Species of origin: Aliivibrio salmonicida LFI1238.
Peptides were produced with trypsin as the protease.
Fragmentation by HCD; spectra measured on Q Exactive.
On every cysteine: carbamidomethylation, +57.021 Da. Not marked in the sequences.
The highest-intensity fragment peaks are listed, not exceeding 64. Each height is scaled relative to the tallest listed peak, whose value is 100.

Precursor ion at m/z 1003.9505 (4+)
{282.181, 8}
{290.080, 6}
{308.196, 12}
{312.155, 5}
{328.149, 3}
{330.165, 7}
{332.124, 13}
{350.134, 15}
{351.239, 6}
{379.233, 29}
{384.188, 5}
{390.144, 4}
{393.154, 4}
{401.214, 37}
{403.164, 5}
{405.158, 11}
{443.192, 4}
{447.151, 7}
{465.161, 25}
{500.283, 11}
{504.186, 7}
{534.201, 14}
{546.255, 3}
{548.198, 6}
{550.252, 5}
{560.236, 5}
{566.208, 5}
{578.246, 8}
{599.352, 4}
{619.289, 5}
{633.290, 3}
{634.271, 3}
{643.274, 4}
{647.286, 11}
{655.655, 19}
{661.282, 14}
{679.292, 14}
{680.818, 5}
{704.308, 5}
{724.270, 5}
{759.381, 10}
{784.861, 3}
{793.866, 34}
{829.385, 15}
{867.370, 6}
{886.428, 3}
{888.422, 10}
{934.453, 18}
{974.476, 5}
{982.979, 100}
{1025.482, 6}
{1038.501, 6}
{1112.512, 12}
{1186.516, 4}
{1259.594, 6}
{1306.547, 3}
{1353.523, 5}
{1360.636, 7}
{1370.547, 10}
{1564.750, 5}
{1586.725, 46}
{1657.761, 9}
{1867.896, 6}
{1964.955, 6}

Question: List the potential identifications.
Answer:
* DSFDLTPFCELGYNM[Oxidation]NQPPLAPETFSHECVVPER, confident, 99%

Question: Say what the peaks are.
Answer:
int. PLA: 282.181
int. CE: 290.080
int. PPL: 308.196
int. DLT-H2O: 312.155
int. PET: 328.149
int. DLT: 330.165
b3-H2O: 332.124
b3: 350.134
int. PPLA: 379.233
y3-NH3: 384.188
int. M[Oxidation]NQ: 390.144
y3: 401.214
int. CEL: 403.164
int. PFC: 405.158
b4-H2O: 447.151
b4: 465.161
y4: 500.283
int. NM[Oxidation]NQ: 504.186
int. PFCE: 534.201
a5: 550.252
b5-H2O: 560.236
b5: 578.246
y5: 599.352
int. PFCEL: 647.286
y17^3: 655.655
b6-H2O: 661.282
b6: 679.292
y11^2: 680.818
int. PFCELG: 704.308
y6: 759.381
y13-H2O^2: 784.861
y13^2: 793.866
y14^2: 829.385
y7: 888.422
y16^2: 934.453
y17^2: 982.979
y8: 1025.482
y18-NH3^2: 1038.501
y9: 1112.512
y11: 1360.636
y13: 1586.725
y14: 1657.761
y16: 1867.896
y17: 1964.955